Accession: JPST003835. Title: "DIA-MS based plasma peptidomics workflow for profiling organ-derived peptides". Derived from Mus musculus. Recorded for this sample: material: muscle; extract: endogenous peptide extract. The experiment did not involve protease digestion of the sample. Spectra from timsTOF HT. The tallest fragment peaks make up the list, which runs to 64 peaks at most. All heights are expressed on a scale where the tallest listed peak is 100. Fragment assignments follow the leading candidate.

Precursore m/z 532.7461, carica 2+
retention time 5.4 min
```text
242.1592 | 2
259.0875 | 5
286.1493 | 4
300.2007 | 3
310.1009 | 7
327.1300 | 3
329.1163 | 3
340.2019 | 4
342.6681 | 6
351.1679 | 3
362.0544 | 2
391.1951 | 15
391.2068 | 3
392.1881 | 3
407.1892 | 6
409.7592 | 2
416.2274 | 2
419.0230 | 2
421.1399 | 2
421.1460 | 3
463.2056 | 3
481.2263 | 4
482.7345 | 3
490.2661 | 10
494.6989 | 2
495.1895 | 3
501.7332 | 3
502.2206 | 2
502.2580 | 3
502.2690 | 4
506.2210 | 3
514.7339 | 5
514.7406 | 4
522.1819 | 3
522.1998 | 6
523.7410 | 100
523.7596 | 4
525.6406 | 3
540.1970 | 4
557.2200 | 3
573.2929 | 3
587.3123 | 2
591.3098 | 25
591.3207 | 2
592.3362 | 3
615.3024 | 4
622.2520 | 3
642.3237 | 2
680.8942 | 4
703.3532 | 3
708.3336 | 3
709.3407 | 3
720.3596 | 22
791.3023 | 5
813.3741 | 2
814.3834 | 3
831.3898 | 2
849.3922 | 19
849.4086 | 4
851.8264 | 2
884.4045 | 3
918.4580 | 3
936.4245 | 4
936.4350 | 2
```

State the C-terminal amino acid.
Serine, written S.

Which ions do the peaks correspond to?
- y3, 391.1951
- y4, 490.2661
- y5, 591.3098
- y6, 720.3596
- y7, 849.3922
- y8, 936.4245
- y5-H2O, 573.2929
- y7-H2O, 831.3898
- b3-H2O, 327.1300
- b5-H2O, 557.2200
- b7-NH3, 813.3741
- b7-NH3^2, 407.1892
- parent-H2O^2, 523.7410
- internal RE, 286.1493

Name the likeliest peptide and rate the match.
QSEETVRES (very high, 99%)

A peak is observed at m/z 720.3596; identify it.
The m/z 720.3596 peak is y6, meaning the last 6 residues (ETVRES), charge 1+.

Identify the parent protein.
Seminal vesicle secretory protein 4 (Svs4, P18419), residues 30 to 38.

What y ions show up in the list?
y3, y4, y5, y6, y7 and y8.

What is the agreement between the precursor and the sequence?
Calculated m/z: 532.7464; error: -0.5 ppm.